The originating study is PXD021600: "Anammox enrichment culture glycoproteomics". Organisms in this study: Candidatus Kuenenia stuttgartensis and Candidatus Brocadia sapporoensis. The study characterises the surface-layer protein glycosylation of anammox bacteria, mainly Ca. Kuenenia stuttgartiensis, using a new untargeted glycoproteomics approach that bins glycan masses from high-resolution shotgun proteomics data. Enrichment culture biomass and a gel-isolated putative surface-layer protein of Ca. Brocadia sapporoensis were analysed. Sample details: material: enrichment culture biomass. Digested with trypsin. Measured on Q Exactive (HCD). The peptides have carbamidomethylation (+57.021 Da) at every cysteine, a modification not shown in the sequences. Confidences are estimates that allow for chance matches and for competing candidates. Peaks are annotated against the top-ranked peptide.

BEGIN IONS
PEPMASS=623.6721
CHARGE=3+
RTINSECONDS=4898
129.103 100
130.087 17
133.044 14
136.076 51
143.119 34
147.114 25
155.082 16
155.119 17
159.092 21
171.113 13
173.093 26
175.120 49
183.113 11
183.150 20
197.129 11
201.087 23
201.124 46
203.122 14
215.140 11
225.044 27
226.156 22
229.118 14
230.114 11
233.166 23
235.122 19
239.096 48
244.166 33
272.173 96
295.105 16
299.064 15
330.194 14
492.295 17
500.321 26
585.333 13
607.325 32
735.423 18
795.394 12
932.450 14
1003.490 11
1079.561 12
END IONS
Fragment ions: y1 = 175.120, b2 = 235.122, b3-H2O = 330.194, y4 = 492.295, y5 = 607.325, y6 = 735.423, b9-H2O = 1003.490
Likeliest peptide: HPITQTIDDIKDVFAR, strong
PTMs: none
Chemical formula: C83H133N23O26
Calculated monoisotopic mass: 1867.9792 Da
Bonds covered: 5 of 15
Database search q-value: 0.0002
From protein: Phenylalanine--tRNA ligase alpha subunit (pheS, Q1Q3Z7)
Taxon: Kuenenia stuttgartiensis
Measured neutral mass: 1867.994 Da